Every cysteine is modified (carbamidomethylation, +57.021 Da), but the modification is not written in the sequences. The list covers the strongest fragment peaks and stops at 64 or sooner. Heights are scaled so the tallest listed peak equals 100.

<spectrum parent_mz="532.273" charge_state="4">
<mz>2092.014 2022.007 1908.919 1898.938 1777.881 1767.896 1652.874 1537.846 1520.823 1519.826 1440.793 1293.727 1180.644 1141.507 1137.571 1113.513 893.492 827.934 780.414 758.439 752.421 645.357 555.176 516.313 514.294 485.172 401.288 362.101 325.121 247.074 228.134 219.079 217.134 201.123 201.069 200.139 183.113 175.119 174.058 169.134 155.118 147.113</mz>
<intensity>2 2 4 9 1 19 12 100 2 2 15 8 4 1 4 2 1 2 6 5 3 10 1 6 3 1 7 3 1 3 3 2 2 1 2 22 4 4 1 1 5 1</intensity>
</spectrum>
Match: NIMDDPFIREHIEDLLR, probability 0.99
PTMs: none
Chemical formula: C93H148N26O29S
Monoisotopic mass: 2125.0626 Da
Matched intensity: 84%
Source protein: COP9 signalosome complex subunit 2 (NEMVEDRAFT_v1g160233, A7RLS7)
Location: 324-340
Protein's organism: Nematostella vectensis
Order not shown by the fragments: N1-I2, R9-H11
Peaks accounted for:
175.12	y1
200.14	a2
219.08	internal-MD-CO
228.13	b2
247.07	internal-MD
362.10	internal-MDD
401.29	y3
516.31	y4
645.36	y5
758.44	y6
780.41	internal-PFIREH
1180.64	y9
1293.73	y10
1440.79	y11
1519.83	y12-H2O
1520.82	y12-NH3
1537.85	y12
1652.87	y13
1767.90	y14
1898.94	y15

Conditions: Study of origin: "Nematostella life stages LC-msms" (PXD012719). Species of origin: Nematostella vectensis. Peptides were produced with trypsin as the protease. What were the spectra measured on? Q Exactive. Charge deconvolution was applied to those fragments whose charge was readable.